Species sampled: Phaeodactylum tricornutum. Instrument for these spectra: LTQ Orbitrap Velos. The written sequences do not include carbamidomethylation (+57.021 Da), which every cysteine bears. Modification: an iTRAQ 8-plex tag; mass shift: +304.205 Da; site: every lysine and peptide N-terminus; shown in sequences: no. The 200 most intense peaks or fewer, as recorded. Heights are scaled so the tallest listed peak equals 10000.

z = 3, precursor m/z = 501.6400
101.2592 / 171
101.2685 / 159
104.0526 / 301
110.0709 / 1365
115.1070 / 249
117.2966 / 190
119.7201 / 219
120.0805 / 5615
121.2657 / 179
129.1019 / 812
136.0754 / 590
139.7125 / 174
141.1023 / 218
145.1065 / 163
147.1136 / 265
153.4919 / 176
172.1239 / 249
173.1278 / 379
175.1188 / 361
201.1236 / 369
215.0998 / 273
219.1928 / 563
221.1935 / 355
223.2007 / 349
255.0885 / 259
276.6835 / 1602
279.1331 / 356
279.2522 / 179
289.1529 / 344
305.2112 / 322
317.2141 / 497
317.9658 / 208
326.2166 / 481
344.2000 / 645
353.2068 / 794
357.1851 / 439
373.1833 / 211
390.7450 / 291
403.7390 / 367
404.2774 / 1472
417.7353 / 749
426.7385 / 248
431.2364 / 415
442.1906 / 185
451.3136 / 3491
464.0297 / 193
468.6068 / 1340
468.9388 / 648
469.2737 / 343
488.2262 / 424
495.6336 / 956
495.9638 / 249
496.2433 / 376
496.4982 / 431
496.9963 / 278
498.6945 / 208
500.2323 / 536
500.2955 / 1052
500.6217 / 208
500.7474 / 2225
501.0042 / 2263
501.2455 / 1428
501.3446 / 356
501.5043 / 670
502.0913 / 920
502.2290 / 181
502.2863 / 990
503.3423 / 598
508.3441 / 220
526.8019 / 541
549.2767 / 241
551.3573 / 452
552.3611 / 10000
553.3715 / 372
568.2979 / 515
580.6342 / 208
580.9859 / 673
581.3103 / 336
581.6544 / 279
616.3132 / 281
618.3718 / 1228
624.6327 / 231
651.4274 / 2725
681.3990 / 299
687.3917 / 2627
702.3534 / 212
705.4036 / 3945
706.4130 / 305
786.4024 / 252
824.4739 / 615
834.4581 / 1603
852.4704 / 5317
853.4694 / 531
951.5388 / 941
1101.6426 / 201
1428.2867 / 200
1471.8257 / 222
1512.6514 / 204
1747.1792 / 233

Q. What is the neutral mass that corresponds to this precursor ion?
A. The value is 1501.898 Da, the product of (m/z − 1.00728) and 3.

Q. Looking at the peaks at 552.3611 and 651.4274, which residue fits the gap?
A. The spacing comes out at 99.0663. That corresponds to valine (V), residue mass 99.0684.

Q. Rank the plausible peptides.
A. VVDSFVTK
How sure: high, 99%

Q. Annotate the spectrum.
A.
tag reporter: 115.1070
int. VT-CO: 173.1278
int. VT: 201.1236
int. VD: 215.0998
y2 2+: 276.6835
whole tag: 305.2112
y3-H2O 2+: 317.2141
y3 2+: 326.2166
y4-H2O 2+: 390.7450
b1: 404.2774
y1: 451.3136
parent-H2O 3+: 495.6336
parent-H2O 3+ 13C: 495.9638
b2: 503.3423
y2: 552.3611
y2 13C: 553.3715
b3: 618.3718
y3: 651.4274
b4-H2O: 687.3917
b4: 705.4036
b4 13C: 706.4130
a5: 824.4739
b5-H2O: 834.4581
b5: 852.4704
b5 13C: 853.4694
b6: 951.5388

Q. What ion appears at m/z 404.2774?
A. m/z 404.2774 represents b1, namely the first residue (V), charge 1+.